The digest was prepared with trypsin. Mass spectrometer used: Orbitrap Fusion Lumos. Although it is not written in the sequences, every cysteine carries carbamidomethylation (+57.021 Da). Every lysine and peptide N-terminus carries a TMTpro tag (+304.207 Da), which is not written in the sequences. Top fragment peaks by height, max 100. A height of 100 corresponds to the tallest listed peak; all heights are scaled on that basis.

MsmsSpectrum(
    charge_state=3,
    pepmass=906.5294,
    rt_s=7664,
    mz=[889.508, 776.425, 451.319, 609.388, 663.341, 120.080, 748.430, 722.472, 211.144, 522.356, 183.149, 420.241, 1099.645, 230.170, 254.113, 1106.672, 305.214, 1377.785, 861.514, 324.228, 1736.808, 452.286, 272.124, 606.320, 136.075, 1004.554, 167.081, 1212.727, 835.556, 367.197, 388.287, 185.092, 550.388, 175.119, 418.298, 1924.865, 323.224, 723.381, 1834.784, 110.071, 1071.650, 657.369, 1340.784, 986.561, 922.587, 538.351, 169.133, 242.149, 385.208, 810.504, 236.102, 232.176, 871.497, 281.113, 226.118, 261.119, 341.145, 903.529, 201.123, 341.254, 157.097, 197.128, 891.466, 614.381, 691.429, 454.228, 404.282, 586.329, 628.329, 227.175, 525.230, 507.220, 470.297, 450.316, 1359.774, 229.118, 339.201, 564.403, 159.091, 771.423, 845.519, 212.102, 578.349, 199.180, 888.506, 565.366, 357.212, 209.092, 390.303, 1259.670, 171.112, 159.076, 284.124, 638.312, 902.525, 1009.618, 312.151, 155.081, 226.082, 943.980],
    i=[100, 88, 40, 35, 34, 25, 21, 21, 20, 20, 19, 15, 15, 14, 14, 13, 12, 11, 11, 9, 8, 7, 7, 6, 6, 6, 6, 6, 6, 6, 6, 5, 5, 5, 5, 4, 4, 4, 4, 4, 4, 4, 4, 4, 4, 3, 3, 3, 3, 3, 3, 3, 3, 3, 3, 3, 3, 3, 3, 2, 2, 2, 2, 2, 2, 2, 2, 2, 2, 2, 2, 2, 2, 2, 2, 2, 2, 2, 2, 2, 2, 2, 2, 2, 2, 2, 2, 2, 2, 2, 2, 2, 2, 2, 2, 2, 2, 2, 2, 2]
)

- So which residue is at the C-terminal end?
  Lysine [K].

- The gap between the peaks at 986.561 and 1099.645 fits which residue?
  Delta = 113.084; match: leucine or isoleucine (L/I) (residue mass 113.084).

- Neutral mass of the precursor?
  With 1.00728 as the proton mass, (m/z − 1.00728) × 3 = 2716.566 Da.

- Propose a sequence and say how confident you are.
  DWGLLPLLQPSSPSSLLSAK
Probability correct: 99%

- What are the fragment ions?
  451.319	y1
522.356	y2
609.388	y3
722.472	y4
835.556	y5
922.587	y6
1009.618	y7
1106.672	y8
1377.785	y11
420.241	b1
606.320	b2
663.341	b3
776.425	b4
889.508	b5
986.561	b6
1099.645	b7
1212.727	b8
1340.784	b9
1359.774	y11-H2O
871.497	b5-H2O
748.430	a4
861.514	a5
1071.650	a7
157.097	internal-PS-CO
159.076	internal-SA
167.081	internal-PS-H2O
171.112	internal-GL
183.149	internal-LP-CO
185.092	internal-PS
199.180	internal-LL-CO
201.123	internal-SL
211.144	internal-LP
226.118	internal-QP
227.175	internal-LL
242.149	internal-LQ
254.113	internal-PSS-H2O
272.124	internal-PSS
324.228	internal-LLP
339.201	internal-LQP
385.208	internal-PSSL
452.286	internal-PLLQ
159.091	immonium W
305.214	whole tag

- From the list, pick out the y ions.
  y1, y2, y3, y4, y5, y6, y7, y8 and y11.

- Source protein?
  Speckle targeted PIP5K1A-regulated poly(A) polymerase (Tut1, Q8R3F9), residues 591 to 610.

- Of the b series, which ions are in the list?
  b1, b2, b3, b4, b5, b6, b7, b8 and b9.